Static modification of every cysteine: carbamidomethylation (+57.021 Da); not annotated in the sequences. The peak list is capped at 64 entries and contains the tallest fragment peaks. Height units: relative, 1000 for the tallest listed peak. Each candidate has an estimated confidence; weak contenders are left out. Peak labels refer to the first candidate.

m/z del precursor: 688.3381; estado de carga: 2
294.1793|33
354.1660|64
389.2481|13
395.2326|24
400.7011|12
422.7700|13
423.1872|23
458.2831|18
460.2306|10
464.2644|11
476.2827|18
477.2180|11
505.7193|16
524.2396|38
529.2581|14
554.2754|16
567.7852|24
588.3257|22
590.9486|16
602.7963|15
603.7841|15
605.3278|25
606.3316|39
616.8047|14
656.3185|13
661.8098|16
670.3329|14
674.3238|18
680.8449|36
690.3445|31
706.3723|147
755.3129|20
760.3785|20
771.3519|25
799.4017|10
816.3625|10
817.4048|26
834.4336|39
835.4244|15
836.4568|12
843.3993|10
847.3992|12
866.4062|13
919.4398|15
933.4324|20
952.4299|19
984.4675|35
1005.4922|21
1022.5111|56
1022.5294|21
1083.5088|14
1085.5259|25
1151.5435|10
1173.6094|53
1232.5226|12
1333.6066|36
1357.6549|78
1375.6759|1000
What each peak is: {"389.25": "y3 +NKK", "476.28": "y4 +S", "605.33": "y5 +E", "706.37": "y6 +T", "834.43": "y7 +Q", "1022.51": "y9 +ST", "1151.54": "y10 +E", "354.17": "b3 +[-17.0265]-QLE", "771.35": "b7", "817.40": "y7-NH3", "1005.49": "y9-NH3", "423.19": "b4-H2O", "524.24": "b5-H2O", "1375.68": "parent"}
Candidates, best first:
  [-17.0265]-QLESTQTESNKK [0.99]
Theoretical neutral mass: 1374.6627 Da
Cleavages seen: 7 of 11
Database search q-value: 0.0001
Measured neutral mass: 1374.662 Da

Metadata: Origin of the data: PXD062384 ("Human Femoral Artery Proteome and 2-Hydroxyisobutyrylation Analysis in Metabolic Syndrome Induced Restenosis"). Taxonomy: Homo sapiens. Cleaved with trypsin. MS/MS acquired on timsTOF Pro. The software merged each recognised isotope cluster into one peak at charge 1.